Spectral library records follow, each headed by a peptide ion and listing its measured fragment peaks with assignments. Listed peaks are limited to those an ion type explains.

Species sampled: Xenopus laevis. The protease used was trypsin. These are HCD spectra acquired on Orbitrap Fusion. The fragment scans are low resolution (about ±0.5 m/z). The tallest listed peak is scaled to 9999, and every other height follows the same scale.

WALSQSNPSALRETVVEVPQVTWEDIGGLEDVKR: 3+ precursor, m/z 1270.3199
> 175.1, 1655 <y1>
> 258.1, 4696 <b2>
> 402.2, 3012 <y3>
> 517.2, 1584 <y4>
> 646.2, 1290 <y5>
> 856.4, 2187 <a8 or y8-NH3>
> 870.9, 2637 <b16^2>
> 873.3, 3012 <y8>
> 921.5, 9999 <y16^2>
> 935.2, 3770 <b17^2>
> 984.6, 3234 <b18^2>
> 986.5, 3870 <y9>
> 1230.7, 3262 <y11>
> 1290.2, 2510 <b23^2>
> 1412.1, 1709 <b25^2>
> 1416.7, 1390 <y12>
> 1511.9, 1801 <y27^2>
> 1517.7, 3265 <y13>
> 1518.8, 3256 <y13 iso1>
> 1720.1, 1130 <y31^2>
> 1841.9, 3316 <y16>
> 1967.9, 1368 <b18>
Posterior probability: 99%